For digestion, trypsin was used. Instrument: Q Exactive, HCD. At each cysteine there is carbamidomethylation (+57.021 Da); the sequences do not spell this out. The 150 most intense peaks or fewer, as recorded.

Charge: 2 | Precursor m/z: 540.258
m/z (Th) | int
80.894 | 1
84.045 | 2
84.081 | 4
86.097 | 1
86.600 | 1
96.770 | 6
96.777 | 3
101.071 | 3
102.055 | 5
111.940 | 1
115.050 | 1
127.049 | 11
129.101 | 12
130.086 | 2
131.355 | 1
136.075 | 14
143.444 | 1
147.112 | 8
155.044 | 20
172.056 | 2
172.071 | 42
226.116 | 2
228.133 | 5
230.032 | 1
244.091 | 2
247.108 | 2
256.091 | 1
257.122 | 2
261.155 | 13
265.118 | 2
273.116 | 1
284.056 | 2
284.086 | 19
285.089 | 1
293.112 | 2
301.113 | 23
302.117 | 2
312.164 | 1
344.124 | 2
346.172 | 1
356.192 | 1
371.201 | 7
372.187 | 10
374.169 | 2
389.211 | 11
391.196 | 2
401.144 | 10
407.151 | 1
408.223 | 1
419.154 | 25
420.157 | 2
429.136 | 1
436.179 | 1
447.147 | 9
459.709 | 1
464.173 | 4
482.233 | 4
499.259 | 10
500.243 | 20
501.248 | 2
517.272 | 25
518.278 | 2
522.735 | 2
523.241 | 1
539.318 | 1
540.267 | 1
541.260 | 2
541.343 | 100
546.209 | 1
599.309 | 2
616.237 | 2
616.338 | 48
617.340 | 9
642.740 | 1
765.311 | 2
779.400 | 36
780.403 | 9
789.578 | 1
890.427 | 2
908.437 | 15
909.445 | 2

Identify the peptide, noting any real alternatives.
{"GNEYVQQNK": "99%"}

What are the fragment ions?
| m/z | ion |
|---|---|
| 84.045 | immonium E-H2O |
| 84.081 | immonium K-NH3 |
| 101.071 | immonium Q |
| 102.055 | immonium E |
| 129.101 | y1-H2O |
| 130.086 | y1-NH3 |
| 136.075 | immonium Y |
| 147.112 | y1 |
| 155.044 | b2-NH3 |
| 172.071 | b2 |
| 228.133 | internal VQ |
| 244.091 | internal NE |
| 257.122 | internal QQ |
| 261.155 | y2 |
| 265.118 | internal EY-CO |
| 273.116 | a3 |
| 284.086 | b3-NH3 |
| 285.089 | b3-NH3 isotope |
| 293.112 | internal EY |
| 301.113 | b3 |
| 302.117 | b3 isotope |
| 356.192 | internal VQQ |
| 371.201 | y3-H2O |
| 372.187 | y3-NH3 |
| 389.211 | y3 |
| 391.196 | internal YVQ |
| 407.151 | internal NEY |
| 436.179 | a4 |
| 447.147 | b4-NH3 |
| 464.173 | b4 |
| 499.259 | y4-H2O |
| 500.243 | y4-NH3 |
| 501.248 | y4-NH3 isotope |
| 517.272 | y4 |
| 518.278 | y4 isotope |
| 599.309 | y5-NH3 |
| 616.338 | y5 |
| 617.340 | y5 isotope |
| 779.400 | y6 |
| 780.403 | y6 isotope |
| 890.427 | y7-H2O |
| 908.437 | y7 |
| 909.445 | y7 isotope |

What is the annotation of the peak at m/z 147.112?
The ion y1 gives the peak at m/z 147.112; it corresponds to the last residue (K), charge 1+.

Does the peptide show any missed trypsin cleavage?
No, none.

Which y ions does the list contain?
y1, y2, y3, y4, y5, y6 and y7.